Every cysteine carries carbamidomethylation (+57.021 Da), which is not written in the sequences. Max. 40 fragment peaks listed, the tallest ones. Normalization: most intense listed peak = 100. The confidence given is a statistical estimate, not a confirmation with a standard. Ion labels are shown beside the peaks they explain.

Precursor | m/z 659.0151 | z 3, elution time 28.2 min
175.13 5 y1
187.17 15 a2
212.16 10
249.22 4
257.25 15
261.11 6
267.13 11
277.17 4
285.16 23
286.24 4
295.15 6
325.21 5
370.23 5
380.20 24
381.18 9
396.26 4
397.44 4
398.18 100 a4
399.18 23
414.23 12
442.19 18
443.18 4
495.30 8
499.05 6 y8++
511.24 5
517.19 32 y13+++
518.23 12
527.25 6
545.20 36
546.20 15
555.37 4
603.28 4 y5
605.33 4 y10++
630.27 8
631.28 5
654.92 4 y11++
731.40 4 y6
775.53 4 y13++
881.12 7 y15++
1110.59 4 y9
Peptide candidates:
  TLPNLQVVNHQQGPHHR (fairly confident, 90%)
Formula: C85H135N31O24
Monoisotopic mass: 1974.0296 Da
Mass error: -3.1 ppm
Share of listed intensity explained: 39%
Cleavages seen: 9 of 16
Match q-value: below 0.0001
Protein match: Tumor necrosis factor receptor superfamily member 21 (TNFRSF21, O75509)
Location: 291-307

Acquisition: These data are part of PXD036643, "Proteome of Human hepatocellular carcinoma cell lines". The sample comes from Homo sapiens. Proteomic profiling of nine commonly used hepatocellular carcinoma cell lines, with each cell line's digest fractionated by high-pH reversed-phase chromatography into six fractions and analysed by data-dependent LC-MS/MS. The aim is a proteome overview of the cell lines and a spectral library for DIA quantification. The runs here are the six fractions of one replicate of the HCCLM3 cell line. The sample: run type: fraction series; strain: HCCLM3; material: cultured cells; health: hepatocellular carcinoma; medium: DMEM with 10% fetal bovine serum; extract: whole-cell lysate tryptic peptides, high-pH reversed-phase fractionated; fraction: 5. Peptides were produced with trypsin as the protease. Fragmentation was carried out by HCD, with Q Exactive HF as the instrument. Low-resolution MS/MS; allow 0.5 m/z on fragment masses.